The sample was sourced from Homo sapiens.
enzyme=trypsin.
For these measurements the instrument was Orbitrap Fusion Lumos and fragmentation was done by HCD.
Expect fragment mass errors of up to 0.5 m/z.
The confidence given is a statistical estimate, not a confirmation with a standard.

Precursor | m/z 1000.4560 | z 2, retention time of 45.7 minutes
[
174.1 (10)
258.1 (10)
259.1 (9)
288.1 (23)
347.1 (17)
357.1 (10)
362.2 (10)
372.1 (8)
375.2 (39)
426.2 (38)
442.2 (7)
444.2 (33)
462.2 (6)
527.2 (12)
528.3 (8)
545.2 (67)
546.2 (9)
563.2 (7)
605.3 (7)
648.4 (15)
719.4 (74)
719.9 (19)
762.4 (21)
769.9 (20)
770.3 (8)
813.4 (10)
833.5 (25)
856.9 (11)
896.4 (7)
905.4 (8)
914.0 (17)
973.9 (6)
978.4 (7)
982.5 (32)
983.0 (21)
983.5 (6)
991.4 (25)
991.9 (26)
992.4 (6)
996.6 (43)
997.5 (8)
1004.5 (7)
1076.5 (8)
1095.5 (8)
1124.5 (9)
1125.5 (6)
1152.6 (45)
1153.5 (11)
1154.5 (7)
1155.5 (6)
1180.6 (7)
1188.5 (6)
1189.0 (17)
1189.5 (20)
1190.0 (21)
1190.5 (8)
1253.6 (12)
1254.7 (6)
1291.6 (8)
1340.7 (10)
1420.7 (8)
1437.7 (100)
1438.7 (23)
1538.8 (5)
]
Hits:
- (+42.01)-MNSSTPSTGVYANGNDSKK (prob. 99%)
Elemental formula: C81H130N24O33S
Theoretical neutral mass: 1998.8953 Da
Precursor mass error: +1.1 ppm
Precursor neutral mass: 1998.897 Da
Residues whose order the peaks leave open: G14-D16, S17-K19
Annotation:
b(1): 174.1
y(2)-NH3: 258.1
b(2): 288.1
a(3): 347.1
b(3)-H2O: 357.1
y(3): 362.2
b(3): 375.2
b(4)-H2O: 444.2
b(4): 462.2
b(5)-H2O: 545.2
b(5): 563.2
y(6): 648.4
y(14)++: 719.4
y(7): 762.4
y(15)++: 769.9
y(16)++: 813.4
y(8): 833.5
y(17)++: 856.9
b(9): 905.4
y(18)++: 914.0
y(9)-H2O: 978.4
parent-H2O++: 991.4
y(9): 996.6
y(9) isotope: 997.5
b(10): 1004.5
y(10): 1095.5
y(11): 1152.6
y(11) isotope: 1153.5
y(12): 1253.6
y(12) isotope: 1254.7
y(13): 1340.7
y(14)-NH3: 1420.7
y(14): 1437.7
y(14) isotope: 1438.7
y(15): 1538.8